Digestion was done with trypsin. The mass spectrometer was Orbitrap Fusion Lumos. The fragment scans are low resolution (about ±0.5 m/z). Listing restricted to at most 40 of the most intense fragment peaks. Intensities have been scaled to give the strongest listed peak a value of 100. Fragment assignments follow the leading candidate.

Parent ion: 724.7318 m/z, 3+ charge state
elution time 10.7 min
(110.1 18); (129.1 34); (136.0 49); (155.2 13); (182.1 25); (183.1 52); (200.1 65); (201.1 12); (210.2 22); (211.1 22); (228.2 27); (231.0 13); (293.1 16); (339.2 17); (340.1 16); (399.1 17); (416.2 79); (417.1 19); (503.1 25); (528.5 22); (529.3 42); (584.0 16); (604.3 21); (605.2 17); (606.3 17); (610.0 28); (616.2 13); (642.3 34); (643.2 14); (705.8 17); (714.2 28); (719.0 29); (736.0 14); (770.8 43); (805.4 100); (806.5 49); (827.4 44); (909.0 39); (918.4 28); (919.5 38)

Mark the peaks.
y4 416.2; y5 529.3; y6 642.3; y7 805.4; y9++ 528.5; y12++ 714.2; y13++ 770.8; y14++ 827.4; b2 228.2; y4-NH3 399.1; b2-NH3 211.1; b3-H2O 339.2; b5-NH3 616.2; a2 200.1; y8 or b15-H2O++ 918.4; parent-H2O+++ 719.0; immonium H 110.1; immonium Y 136.0; y4 iso1 417.1; y6 iso1 643.2; y7 iso1 806.5

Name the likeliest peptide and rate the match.
QVEYLINEKHIYLLPSGR, probability 0.99